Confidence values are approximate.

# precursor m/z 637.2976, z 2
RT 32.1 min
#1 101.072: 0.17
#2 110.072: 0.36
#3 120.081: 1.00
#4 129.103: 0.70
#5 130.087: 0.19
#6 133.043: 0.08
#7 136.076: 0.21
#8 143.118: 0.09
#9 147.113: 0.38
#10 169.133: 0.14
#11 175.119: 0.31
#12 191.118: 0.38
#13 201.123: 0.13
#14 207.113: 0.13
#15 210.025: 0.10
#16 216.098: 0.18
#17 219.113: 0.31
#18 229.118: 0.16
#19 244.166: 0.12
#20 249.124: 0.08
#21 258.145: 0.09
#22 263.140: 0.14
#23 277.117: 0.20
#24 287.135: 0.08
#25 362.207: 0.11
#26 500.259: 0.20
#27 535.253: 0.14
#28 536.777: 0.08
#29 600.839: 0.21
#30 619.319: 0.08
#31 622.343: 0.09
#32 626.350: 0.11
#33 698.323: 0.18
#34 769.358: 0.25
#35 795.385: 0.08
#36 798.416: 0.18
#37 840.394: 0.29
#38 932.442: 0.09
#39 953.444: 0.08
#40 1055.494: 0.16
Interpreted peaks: 120.081 [imm. F], 129.103 [y1-H2O], 147.113 [y1], 191.118 [a2], 219.113 [b2], 840.394 [y7], 769.358 [y6], 136.076 [imm. Y], 130.087 [y1-NH3], 216.098 [int. SQ], 698.323 [y5], 101.072 [imm. Q], 229.118 [int. VE], 1055.494 [y9], 535.253 [y4], 201.123 [int. VE-CO], 258.145 [y2-H2O], 133.043 [imm. C(cam)], 287.135 [int. ASQ]
Match: FASQAAYC[+57.0215]VEK
Estimated confidence: 0.99
Also possible: none
Modifications: carbamidomethylation on C8
Chemical formula: C56H84N14O18S
Calculated monoisotopic mass: 1272.5809 Da
Backbone bonds with an ion: 6 of 10
Protein match: 3-ketoacyl-CoA thiolase, peroxisomal (ACAA1, P09110)
Protein positions: 348-358
Protein's organism: Homo sapiens
Precursor neutral mass: 1272.581 Da

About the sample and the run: The sample derives from Homo sapiens. Sample details: material: liver tissue; method: LC-MS/MS, Q Exactive HF. The data were collected using HCD fragmentation.